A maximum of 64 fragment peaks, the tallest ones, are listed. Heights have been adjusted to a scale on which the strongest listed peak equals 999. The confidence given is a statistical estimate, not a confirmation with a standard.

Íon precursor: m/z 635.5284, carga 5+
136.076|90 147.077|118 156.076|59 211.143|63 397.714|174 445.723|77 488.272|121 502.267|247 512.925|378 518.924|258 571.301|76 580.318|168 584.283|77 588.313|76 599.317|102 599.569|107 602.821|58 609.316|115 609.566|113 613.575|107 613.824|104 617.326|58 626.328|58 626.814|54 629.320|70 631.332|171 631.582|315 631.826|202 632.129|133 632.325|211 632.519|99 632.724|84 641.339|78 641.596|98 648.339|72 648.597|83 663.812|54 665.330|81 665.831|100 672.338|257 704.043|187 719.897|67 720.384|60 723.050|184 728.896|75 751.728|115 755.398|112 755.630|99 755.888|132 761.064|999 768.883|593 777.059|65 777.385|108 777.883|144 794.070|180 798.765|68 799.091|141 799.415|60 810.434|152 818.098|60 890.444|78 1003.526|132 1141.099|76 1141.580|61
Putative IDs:
  RPLYKMEQIPLSYPQGHGFHPLSPPFH | 0.90
Modifications: none
Error: -0.4 ppm
Residues whose order the peaks leave open: R1-I9, P10-S12, P14-Q15, G16-H20, P21-L22, S23-F26
Peak annotations:
136.076	immonium Y
156.076	y1
397.714	y7++
518.924	y14+++
580.318	b9++
584.283	y5
632.129	parent-NH3^5
632.325	parent-NH3^5 isotope
632.519	parent-NH3^5 2nd isotope
632.724	parent-NH3^5 3rd isotope
665.330	y12++
665.831	y12++ isotope
672.338	y18+++
719.897	b12-H2O++
720.384	b12-NH3++
728.896	b12++
768.883	y14-H2O++
777.883	y14++
794.070	b20+++
810.434	b13++

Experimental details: Experimental condition: run type: standard. Dissociation method: HCD. Origin: chemical peptide synthesis.